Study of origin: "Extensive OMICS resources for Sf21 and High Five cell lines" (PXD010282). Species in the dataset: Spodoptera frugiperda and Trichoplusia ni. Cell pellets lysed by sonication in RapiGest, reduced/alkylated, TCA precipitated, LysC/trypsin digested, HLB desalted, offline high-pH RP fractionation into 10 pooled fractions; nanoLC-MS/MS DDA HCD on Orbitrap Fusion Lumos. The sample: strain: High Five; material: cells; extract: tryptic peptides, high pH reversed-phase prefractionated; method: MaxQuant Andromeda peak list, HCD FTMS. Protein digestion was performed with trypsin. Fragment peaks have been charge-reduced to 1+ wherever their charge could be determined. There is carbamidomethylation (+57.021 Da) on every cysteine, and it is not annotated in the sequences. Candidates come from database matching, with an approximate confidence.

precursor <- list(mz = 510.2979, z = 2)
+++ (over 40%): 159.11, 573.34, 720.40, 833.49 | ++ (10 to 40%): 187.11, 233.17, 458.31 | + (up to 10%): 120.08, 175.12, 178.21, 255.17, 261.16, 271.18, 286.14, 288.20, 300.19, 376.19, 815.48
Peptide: SVIFDGILR
Estimated confidence: tentative
Other contenders: SVLFDGILR [tentative]
Measured neutral mass: 1018.581 Da
What each peak is (top candidate): {"833.49": "y7", "720.40": "y6", "159.11": "a2", "573.34": "y5", "187.11": "b2", "458.31": "y4", "233.17": "int IF-CO", "300.19": "b3", "175.12": "y1", "120.08": "immonium F", "261.16": "int IF", "271.18": "y2-NH3", "288.20": "y2", "376.19": "int IFD", "815.48": "y7-H2O", "286.14": "int DGI"}